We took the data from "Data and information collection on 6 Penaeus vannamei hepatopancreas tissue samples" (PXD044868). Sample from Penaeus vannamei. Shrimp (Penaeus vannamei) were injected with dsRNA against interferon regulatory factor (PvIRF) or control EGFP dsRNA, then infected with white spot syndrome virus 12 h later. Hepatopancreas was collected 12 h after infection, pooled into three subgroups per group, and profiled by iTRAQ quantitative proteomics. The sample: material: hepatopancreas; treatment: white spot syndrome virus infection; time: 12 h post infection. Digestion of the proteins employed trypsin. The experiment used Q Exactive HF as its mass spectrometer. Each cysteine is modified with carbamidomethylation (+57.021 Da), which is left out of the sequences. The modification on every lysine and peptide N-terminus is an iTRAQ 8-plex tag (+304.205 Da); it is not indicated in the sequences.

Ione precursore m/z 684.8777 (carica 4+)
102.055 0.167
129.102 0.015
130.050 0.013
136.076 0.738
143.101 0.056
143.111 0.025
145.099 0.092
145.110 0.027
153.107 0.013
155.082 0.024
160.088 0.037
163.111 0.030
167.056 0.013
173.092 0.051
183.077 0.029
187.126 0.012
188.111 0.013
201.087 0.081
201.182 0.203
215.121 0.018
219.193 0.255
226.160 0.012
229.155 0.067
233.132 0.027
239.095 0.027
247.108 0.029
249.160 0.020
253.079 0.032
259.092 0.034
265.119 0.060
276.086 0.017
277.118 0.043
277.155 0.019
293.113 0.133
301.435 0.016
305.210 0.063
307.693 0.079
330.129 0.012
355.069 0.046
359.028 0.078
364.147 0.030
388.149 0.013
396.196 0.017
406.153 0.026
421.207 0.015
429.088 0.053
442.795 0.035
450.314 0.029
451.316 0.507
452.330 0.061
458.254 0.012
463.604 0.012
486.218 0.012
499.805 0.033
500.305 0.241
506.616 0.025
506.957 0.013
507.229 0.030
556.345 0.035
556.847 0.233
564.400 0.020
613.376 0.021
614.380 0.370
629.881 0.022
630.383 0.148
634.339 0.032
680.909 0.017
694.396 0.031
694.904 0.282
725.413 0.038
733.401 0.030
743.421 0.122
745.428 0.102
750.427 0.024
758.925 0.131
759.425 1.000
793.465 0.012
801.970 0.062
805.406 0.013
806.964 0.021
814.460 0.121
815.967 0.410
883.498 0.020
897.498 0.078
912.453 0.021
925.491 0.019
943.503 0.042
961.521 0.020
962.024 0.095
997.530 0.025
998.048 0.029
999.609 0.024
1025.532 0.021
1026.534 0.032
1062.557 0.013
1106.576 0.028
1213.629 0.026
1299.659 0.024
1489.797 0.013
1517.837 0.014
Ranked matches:
#1 FKDIFEEIYEAEYK, 99%
Chemical formula: C108[13C]21H194N25[15N]3O36
Calculated monoisotopic mass: 2735.4826 Da
Precursor mass error: -0.3 ppm
Explained intensity: 70%
Bond coverage: 12 of 13
From protein: Isocitrate dehydrogenase [NADP] (C7M84_023456, A0A3R7SZS6)
Position in protein: 257-270
Taxon: Penaeus vannamei
Precursor neutral mass: 2735.482 Da
Order not fixed by the main ion series: F1-K2
Fragment assignments: 102.055: immonium E, 136.076: immonium Y, 173.092: int. EA-CO, 183.077: int. EA-H2O, 201.087: int. EA, 226.160: y1²⁺, 249.160: int. IY-CO, 259.092: int. EE, 265.119: int. YE-CO, 277.118: int. FE, 277.155: int. IY, 293.113: int. YE, 305.210: cleaved tag, 307.693: y2²⁺, 330.129: int. EAE, 364.147: int. YEA, 442.795: b2²⁺, 451.316: y1, 500.305: b3²⁺, 556.847: b4²⁺, 614.380: y2, 630.383: b5²⁺, 694.904: b6²⁺, 725.413: y3-H2O, 743.421: y3, 750.427: b7-H2O²⁺, 759.425: b7²⁺, 806.964: b8-H2O²⁺, 814.460: y4, 815.967: b8²⁺, 897.498: b9²⁺, 925.491: y5-H2O, 943.503: y5, 962.024: b10²⁺, 997.530: b11²⁺, 999.609: b3, 1106.576: y6, 1517.837: b7